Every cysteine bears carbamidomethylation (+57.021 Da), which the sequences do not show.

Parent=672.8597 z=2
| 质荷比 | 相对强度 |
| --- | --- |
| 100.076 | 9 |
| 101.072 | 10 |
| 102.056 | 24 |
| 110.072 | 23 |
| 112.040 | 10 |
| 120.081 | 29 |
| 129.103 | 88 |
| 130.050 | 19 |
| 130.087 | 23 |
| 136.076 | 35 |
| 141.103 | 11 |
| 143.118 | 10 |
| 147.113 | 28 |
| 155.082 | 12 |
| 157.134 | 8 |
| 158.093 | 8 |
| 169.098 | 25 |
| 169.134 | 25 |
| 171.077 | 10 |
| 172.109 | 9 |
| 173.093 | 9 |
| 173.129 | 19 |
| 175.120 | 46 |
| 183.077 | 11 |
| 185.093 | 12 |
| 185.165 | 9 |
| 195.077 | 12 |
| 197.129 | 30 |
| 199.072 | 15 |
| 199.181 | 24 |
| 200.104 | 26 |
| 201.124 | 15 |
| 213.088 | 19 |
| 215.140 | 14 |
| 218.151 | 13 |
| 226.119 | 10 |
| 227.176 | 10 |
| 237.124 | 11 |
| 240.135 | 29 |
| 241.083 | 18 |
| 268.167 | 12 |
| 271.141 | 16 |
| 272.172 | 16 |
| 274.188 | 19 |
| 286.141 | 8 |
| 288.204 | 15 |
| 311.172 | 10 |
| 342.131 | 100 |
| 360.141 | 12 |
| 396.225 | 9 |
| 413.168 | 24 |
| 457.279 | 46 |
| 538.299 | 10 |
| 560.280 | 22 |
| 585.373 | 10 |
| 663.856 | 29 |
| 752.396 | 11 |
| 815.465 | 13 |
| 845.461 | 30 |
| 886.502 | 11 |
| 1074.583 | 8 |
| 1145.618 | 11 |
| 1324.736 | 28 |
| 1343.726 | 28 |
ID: QAASTATEKPAAAK, confident
Chemical formula: C56H97N17O21 | Error: +0.3 ppm | Cleavages seen: 8 of 13 | Protein: Histone H1.1 (H1-1, P43275) | Protein's organism: Mus musculus | Neutral mass: 1343.705 Da
Peak assignments: 101.072 = a1 | 102.056 = Imm-E | 129.103 = y1-H2O | 130.087 = y1-NH3 | 147.113 = y1 | 172.109 = a2 | 183.077 = b2-NH3 | 200.104 = b2 | 201.124 = y2-NH3 | 218.151 = y2 | 240.135 = internal PAA | 271.141 = b3 | 311.172 = internal PAAA | 457.279 = y5 | 585.373 = y6 | 663.856 = precursor-H2O++ | 815.465 = y8 | 886.502 = y9 | 1074.583 = y11 | 1145.618 = y12

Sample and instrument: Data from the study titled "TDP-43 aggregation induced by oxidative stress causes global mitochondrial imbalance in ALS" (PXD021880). The sample originates from Mus musculus. For digestion, trypsin was used. For these measurements the instrument was Q Exactive HF. Charge deconvolution was applied to those fragments whose charge was readable.